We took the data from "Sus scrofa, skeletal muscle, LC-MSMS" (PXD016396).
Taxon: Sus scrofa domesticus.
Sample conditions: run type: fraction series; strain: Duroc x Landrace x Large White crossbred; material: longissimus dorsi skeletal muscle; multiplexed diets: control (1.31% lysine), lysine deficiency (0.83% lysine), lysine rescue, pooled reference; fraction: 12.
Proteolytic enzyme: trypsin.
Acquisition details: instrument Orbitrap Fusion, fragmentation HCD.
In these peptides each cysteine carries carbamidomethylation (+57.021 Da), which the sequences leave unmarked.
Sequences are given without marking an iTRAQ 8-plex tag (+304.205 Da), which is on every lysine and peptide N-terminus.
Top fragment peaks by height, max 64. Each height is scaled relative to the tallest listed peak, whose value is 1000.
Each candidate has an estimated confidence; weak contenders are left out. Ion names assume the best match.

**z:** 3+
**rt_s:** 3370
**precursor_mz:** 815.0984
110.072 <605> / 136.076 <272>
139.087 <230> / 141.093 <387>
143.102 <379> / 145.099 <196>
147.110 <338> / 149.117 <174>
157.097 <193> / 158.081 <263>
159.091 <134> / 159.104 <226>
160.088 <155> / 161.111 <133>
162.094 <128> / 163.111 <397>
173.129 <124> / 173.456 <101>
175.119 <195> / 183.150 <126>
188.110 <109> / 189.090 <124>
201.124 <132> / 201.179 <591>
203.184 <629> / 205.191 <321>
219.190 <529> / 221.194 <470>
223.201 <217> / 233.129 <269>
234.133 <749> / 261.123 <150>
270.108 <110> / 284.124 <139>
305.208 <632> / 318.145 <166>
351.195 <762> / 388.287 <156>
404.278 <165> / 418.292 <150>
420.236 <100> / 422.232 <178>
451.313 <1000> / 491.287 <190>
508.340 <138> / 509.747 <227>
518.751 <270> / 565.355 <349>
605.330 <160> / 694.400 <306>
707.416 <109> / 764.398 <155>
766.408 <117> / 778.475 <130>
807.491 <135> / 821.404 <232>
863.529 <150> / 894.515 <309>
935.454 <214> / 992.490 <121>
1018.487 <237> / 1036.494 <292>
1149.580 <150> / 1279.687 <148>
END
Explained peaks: 451.313: y1; 565.355: y2; 694.400: y3; 807.491: y4; 894.515: y5; 491.287: b1; 605.330: b2; 821.404: b4; 935.454: b5; 1036.494: b6; 1149.580: b7; 1018.487: b6-H2O; 159.091: W immonium
Candidate peptides:
* WNTDNTLGTEISLENK (0.99)
PTMs: only the fixed ones
Chemical formula: C92[13C]14H171N27[15N]2O36
Theoretical neutral mass: 2442.2852 Da
Precursor error: -4.8 ppm
Matched intensity: 22%
Backbone bonds with an ion: 11 of 15
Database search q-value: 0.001
Precursor neutral mass: 2442.273 Da